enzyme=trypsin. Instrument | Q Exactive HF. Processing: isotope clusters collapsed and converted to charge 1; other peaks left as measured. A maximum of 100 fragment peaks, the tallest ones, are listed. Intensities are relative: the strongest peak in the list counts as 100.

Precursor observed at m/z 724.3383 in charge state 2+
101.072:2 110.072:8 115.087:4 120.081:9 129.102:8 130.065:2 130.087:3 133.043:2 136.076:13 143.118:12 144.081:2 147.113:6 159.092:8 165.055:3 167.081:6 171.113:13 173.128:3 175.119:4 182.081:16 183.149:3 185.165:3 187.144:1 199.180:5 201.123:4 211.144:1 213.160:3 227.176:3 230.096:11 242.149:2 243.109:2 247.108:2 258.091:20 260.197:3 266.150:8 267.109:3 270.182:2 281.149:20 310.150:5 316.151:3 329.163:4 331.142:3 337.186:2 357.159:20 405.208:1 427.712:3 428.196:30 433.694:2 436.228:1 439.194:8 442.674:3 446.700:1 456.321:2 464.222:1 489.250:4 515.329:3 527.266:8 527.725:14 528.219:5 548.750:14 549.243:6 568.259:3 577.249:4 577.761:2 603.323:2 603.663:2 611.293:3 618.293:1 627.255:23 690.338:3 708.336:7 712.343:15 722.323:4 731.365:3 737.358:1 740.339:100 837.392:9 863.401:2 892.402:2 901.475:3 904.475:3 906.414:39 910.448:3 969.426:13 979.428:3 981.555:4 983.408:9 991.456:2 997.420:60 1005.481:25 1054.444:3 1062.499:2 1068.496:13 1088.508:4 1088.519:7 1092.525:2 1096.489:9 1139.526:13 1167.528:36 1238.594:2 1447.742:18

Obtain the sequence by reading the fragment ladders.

Taking the precursor at m/z 724.3383 with its charge of 2+, we get a neutral mass of 1446.662 Da.

y ions, from the C-terminus, starting at water plus a proton (19.018):
y1 182.081: +163.063 = Y
y2 281.149: +99.068 = V
y 708.336: +427.187 = an unread stretch
Beyond the last y ion, up to the whole peptide (MH+): 739.33 = an unread stretch

Take a proton (1.007) as the start and read the b series from the N-terminus:
b 310.150: +309.143 = an unread stretch
b 439.194: +129.044 = E
b 627.255: +188.061 = possibly G + M, or S + T (order not shown)
b 740.339: +113.084 = L/I
b 837.392: +97.053 = P
b 997.420: +160.028 = C(+57.02)
b 1096.489: +99.069 = V
b 1167.528: +71.039 = A
From the last b ion to the whole peptide (MH+, less water): 262.13 = possibly V + Y (order not shown)

Putting the steps together: {309.143}E{188.061}LPC[+57.0215]VAVY. This is not a full sequence. L is written for L/I.

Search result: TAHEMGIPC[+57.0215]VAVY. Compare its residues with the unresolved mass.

309.143 = TAH (calculated 309.144)
188.061 = MG (calculated 188.062)
The peptide's calculated mass is 1446.664 Da.

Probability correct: 99%
Interpreted peaks: imm. H (110.072) | imm. C(cam) (133.043) | imm. Y (136.076) | GI-CO internal (143.118) | GI internal (171.113) | y1 (182.081) | IP-CO internal (183.149) | IP internal (211.144) | PC[+57.0215]-CO internal (230.096) | PC[+57.0215] internal (258.091) | HE internal (267.109) | VAV internal (270.182) | y2 (281.149) | b3 (310.150) | C[+57.0215]VA internal (331.142) | PC[+57.0215]V internal (357.159) | GIPC[+57.0215] internal (428.196) | b4 (439.194) | PC[+57.0215]VAV internal (527.266) | b10²⁺ (548.750) | b6 (627.255) | y6 (708.336) | a7 (712.343) | b7-H2O (722.323) | b7 (740.339) | b8 (837.392) | a9 (969.426) | b9 (997.420) | a10 (1068.496) | b10 (1096.489) | a11 (1139.526) | b11 (1167.528)